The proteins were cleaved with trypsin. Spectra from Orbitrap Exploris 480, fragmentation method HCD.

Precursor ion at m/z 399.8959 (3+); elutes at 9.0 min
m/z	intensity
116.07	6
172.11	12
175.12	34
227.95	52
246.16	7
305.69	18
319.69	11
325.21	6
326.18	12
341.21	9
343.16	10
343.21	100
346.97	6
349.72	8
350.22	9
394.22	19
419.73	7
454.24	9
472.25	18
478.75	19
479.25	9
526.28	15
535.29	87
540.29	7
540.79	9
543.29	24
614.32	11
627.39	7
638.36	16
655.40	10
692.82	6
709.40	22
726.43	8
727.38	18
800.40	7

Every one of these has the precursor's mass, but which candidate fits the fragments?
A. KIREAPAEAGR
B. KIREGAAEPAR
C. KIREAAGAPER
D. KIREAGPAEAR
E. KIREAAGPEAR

Option: B; peptide: KIREGAAEPAR. The b and y ions that match come to 4 for A, 12 for B, 6 for C, 7 for D and 7 for E.

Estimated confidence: 99%
Fragment annotation: 175.12 = y(1) | 246.16 = y(2) | 343.21 = y(3) | 172.11 = y(3)(2+) | 472.25 = y(4) | 543.29 = y(5) | 614.32 = y(6) | 800.40 = y(8) | 478.75 = y(9)(2+) | 535.29 = y(10)(2+) | 655.40 = b(6) | 726.43 = b(7) | 326.18 = y(3)-17 | 454.24 = y(4)-18 | 526.28 = y(10)-18(2+) | 638.36 = b(6)-17 | 319.69 = b(6)-17(2+) | 709.40 = b(7)-17 | 419.73 = b(8)-17(2+) | 627.39 = a(6) | 394.22 = precursor-17(3+)